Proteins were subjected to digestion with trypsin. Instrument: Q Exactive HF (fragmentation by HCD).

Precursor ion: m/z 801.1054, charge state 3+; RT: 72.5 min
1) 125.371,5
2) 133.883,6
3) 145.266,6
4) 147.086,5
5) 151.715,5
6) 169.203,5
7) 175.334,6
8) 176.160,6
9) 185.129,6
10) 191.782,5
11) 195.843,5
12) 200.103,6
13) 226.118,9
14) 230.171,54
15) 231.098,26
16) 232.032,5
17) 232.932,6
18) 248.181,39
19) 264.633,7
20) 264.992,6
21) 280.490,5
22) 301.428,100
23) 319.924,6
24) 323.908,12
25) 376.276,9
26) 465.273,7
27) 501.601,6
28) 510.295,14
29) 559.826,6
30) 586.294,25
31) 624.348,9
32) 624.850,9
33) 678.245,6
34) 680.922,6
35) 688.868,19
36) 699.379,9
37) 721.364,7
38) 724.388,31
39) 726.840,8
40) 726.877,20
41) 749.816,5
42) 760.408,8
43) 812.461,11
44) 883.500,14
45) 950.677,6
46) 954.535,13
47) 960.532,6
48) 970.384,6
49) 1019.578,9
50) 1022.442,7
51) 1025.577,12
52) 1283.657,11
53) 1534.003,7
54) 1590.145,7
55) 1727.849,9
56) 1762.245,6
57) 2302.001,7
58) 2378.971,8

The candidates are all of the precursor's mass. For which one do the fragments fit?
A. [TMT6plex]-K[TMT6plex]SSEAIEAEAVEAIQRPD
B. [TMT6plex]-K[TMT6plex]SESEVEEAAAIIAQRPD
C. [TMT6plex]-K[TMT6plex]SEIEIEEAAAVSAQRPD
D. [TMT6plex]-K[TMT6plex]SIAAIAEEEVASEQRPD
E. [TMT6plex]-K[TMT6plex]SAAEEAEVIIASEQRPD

B = [TMT6plex]-K[TMT6plex]SESEVEEAAAIIAQRPD. Looking at matched b and y ions, we get 3 for A, 15 for B, 3 for C, 2 for D and 2 for E.

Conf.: 99%
Assigned peaks:
230.171 → intact tag
231.098 → y2
510.295 → b5++
559.826 → b6++
586.294 → y5
624.348 → b7++
624.850 → b7++ iso1
688.868 → b8++
699.379 → y6
724.388 → b9++
812.461 → y7
883.500 → y8
954.535 → y9
1019.578 → b5
1025.577 → y10
1283.657 → y12
1727.849 → y16